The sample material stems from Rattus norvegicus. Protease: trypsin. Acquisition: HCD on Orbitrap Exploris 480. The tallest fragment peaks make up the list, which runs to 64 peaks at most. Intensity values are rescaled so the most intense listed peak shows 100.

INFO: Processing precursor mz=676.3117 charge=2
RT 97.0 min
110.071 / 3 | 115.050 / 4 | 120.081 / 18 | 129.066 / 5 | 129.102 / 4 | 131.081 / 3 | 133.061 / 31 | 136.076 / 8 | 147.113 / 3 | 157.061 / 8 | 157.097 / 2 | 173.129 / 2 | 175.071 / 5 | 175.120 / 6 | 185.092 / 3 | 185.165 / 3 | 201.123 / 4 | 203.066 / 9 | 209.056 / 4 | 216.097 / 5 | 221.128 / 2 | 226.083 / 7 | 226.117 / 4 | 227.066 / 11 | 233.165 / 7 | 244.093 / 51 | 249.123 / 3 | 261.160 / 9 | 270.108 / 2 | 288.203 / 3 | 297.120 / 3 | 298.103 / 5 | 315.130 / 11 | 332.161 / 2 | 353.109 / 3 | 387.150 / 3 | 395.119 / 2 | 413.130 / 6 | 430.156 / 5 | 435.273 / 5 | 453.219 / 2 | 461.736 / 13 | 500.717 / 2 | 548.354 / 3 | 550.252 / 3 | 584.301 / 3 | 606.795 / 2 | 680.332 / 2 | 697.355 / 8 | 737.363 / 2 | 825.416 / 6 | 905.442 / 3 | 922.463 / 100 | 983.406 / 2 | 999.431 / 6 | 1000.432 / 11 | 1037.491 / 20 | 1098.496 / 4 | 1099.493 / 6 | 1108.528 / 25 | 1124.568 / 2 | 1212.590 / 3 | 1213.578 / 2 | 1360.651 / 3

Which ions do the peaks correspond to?
922.463: y7 | 244.093: b2 | 1108.528: y9 | 1037.491: y8 | 120.081: F immonium | 461.736: y7++ | 227.066: b2-NH3 | 315.130: b3 | 261.160: internal-LF | 697.355: y5 | 233.165: internal-LF-CO | 226.083: b2-H2O | 413.130: b4-NH3 | 175.120: y1 | 825.416: y6 | 435.273: y3 | 298.103: b3-NH3 | 430.156: b4 | 216.097: a2 | 226.117: internal-PQ | 288.203: y2 | 548.354: y4 | 297.120: b3-H2O | 905.442: y7-NH3 | 453.219: y7-NH3++ | 680.332: y5-NH3

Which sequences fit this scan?
DQADPQC[Methylthio]LFLR [confident, 99%]

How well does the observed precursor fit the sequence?
Theory gives m/z 676.3103; the error is then +2.1 ppm.

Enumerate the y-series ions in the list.
y1, y2, y3, y4, y5, y6, y7, y8 and y9.